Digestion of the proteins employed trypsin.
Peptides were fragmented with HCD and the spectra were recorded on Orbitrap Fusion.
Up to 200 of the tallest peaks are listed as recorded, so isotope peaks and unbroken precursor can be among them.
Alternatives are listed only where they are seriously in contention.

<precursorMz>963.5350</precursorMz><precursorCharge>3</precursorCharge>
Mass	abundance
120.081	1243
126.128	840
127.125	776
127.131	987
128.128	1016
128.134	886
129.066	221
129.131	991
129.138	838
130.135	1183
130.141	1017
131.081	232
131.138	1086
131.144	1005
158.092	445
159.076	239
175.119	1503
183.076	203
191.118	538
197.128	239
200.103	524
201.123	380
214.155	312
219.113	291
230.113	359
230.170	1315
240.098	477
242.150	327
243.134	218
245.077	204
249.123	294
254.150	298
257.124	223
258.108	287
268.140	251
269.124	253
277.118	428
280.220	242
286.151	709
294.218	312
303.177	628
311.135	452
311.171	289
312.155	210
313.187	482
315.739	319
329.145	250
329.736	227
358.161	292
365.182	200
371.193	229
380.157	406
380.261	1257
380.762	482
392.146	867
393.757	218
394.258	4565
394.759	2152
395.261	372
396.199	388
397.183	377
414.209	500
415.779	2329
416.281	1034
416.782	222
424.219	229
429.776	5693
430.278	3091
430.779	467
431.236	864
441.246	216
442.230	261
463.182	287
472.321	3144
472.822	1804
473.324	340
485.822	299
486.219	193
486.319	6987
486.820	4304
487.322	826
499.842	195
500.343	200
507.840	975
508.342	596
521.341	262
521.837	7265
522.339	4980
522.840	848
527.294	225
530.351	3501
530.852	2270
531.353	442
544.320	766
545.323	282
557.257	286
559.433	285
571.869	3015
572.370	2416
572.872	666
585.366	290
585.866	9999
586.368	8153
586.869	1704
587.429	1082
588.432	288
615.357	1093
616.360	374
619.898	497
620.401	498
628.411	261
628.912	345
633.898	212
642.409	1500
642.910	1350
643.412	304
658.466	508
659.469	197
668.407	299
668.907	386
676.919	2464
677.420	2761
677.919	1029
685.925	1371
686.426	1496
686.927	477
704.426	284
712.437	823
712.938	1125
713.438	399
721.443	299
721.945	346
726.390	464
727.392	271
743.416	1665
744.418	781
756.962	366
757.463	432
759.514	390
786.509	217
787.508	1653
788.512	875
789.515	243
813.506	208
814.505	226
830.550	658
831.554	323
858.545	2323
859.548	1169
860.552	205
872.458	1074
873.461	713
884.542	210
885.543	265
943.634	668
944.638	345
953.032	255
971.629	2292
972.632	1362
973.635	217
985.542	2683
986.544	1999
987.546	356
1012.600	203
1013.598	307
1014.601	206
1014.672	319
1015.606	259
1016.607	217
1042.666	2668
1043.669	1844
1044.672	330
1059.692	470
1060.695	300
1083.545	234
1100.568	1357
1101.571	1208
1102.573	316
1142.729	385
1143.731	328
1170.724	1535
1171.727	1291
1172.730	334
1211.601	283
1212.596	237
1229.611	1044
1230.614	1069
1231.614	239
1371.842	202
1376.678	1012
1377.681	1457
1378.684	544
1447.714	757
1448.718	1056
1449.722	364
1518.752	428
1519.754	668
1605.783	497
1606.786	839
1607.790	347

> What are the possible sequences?
[+229.1629]-K[+229.1629]AEALAQISAAFEDLEQALQQR 99%

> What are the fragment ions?
120.081 is immonium F, 126.128 is tag reporter, 127.125 is tag reporter, 127.131 is tag reporter, 128.128 is tag reporter, 128.134 is tag reporter, 129.131 is tag reporter, 129.138 is tag reporter, 130.135 is tag reporter, 130.141 is tag reporter, 131.081 is int(SA-CO), 131.138 is tag reporter, 131.144 is tag reporter, 158.092 is y1-NH3, 159.076 is int(SA), 175.119 is y1, 191.118 is int(AF-CO), 200.103 is int(AQ), 201.123 is int(IS), 214.155 is int(QI-CO), 219.113 is int(AF), 230.113 is int(SAA), 230.170 is tag ion, 240.098 is int(EQ-H2O), 242.150 is int(QI), 243.134 is int(LE), 245.077 is int(ED), 249.123 is int(FE-CO), 257.124 is int(QQ), 258.108 is int(EQ), 277.118 is int(FE), 286.151 is y2-NH3, 294.218 is b1++, 303.177 is y2, 311.135 is int(EQA-H2O), 313.187 is int(LAQ), 329.145 is int(EQA), 329.736 is b2++, 358.161 is int(EDL), 371.193 is int(LEQ), 392.146 is int(FED), 394.258 is b3++, 394.759 is b3++ M+1, 395.261 is b3++ M+2, 414.209 is y3-NH3, 429.776 is b4++, 430.278 is b4++ M+1, 430.779 is b4++ M+2, 431.236 is y3, 441.246 is int(QALQ), 442.230 is int(LEQA), 463.182 is int(AFED), 486.219 is int(DLEQ), 486.319 is b5++, 486.820 is b5++ M+1, 487.322 is b5++ M+2, 521.837 is b6++, 522.339 is b6++ M+1, 522.840 is b6++ M+2, 527.294 is y4-NH3, 544.320 is y4, 545.323 is y4 M+1, 559.433 is a1, 585.866 is b7++, 586.368 is b7++ M+1, 586.869 is b7++ M+2, 587.429 is b1, 588.432 is b1 M+1, 615.357 is y5, 616.360 is y5 M+1, 633.898 is b8-NH3++, 642.409 is b8++, 642.910 is b8++ M+1, 643.412 is b8++ M+2, 658.466 is b2, 659.469 is b2 M+1, 676.919 is b9-H2O++, 677.420 is b9-H2O++ M+1, 677.919 is b9-H2O++ M+2, 685.925 is b9++, 686.426 is b9++ M+1, 686.927 is b9++ M+2, 712.437 is b10-H2O++, 712.938 is b10-H2O++ M+1, 713.438 is b10-H2O++ M+2, 721.443 is b10++, 721.945 is b10++ M+1, 726.390 is y6-NH3, 727.392 is y6-NH3 M+1, 743.416 is y6, 744.418 is y6 M+1, 756.962 is b11++, 757.463 is b11++ M+1, 759.514 is a3, 787.508 is b3, 788.512 is b3 M+1, 789.515 is b3 M+2, 830.550 is a4, 831.554 is a4 M+1, 858.545 is b4, 859.548 is b4 M+1, 860.552 is b4 M+2, 872.458 is y7, 873.461 is y7 M+1, 943.634 is a5, 944.638 is a5 M+1, 971.629 is b5, 972.632 is b5 M+1, 973.635 is b5 M+2, 985.542 is y8, 986.544 is y8 M+1, 987.546 is y8 M+2, 1014.672 is a6, 1042.666 is b6, 1043.669 is b6 M+1, 1044.672 is b6 M+2, 1083.545 is y9-NH3, 1100.568 is y9, 1101.571 is y9 M+1, 1102.573 is y9 M+2, 1142.729 is a7, 1143.731 is a7 M+1, 1170.724 is b7, 1171.727 is b7 M+1, 1172.730 is b7 M+2, 1211.601 is y10-H2O, 1212.596 is y10-H2O M+1, 1229.611 is y10, 1230.614 is y10 M+1, 1231.614 is y10 M+2, 1376.678 is y11, 1377.681 is y11 M+1, 1378.684 is y11 M+2, 1447.714 is y12, 1448.718 is y12 M+1, 1449.722 is y12 M+2, 1518.752 is y13, 1519.754 is y13 M+1, 1605.783 is y14, 1606.786 is y14 M+1, 1607.790 is y14 M+2

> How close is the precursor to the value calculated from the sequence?
m/z (calc) = 963.5342; error = +0.8 ppm.

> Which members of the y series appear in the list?
y1, y2, y3, y4, y5, y6, y7, y8, y9, y10, y11, y12, y13 and y14.

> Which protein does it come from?
Tripartite motif-containing protein 3 (Trim3, O70277), residues 194 to 215.